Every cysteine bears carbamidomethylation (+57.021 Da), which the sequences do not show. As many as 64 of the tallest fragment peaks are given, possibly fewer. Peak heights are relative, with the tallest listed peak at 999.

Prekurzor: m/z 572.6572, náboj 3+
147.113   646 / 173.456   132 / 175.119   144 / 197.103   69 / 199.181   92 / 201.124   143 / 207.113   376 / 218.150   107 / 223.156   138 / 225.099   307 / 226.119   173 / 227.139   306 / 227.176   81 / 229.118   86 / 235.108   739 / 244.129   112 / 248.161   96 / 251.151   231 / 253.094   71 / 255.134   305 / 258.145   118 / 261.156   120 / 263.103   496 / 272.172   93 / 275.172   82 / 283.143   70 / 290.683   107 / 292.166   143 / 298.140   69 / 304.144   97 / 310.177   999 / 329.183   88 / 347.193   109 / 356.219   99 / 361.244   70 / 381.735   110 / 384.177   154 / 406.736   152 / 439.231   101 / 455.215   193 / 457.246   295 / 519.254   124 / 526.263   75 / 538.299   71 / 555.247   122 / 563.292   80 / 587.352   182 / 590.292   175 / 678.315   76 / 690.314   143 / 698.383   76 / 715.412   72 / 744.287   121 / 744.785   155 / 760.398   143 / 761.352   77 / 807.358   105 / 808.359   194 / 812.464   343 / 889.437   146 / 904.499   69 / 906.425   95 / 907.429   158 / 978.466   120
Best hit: HLKPSQVNPQGGVVQK, very likely
Mods: none; Monoisotopic mass: 1714.9479 Da; Taxon: Fusobacterium nucleatum; Measured neutral mass: 1714.950 Da
Assigned peaks: 147.113 y1, 275.172 y2, 587.352 y6, 715.412 y7, 812.464 y8, 406.736 y8 2+, 251.151 b2, 904.499 b8, 258.145 y2-NH3, 698.383 y7-NH3, 223.156 a2

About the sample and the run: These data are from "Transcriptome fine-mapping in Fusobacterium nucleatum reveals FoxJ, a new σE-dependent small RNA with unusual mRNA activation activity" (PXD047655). The sample was prepared from Fusobacterium nucleatum subsp. nucleatum ATCC 23726. Enzyme used for proteolysis: trypsin. Measured on Orbitrap Fusion (HCD).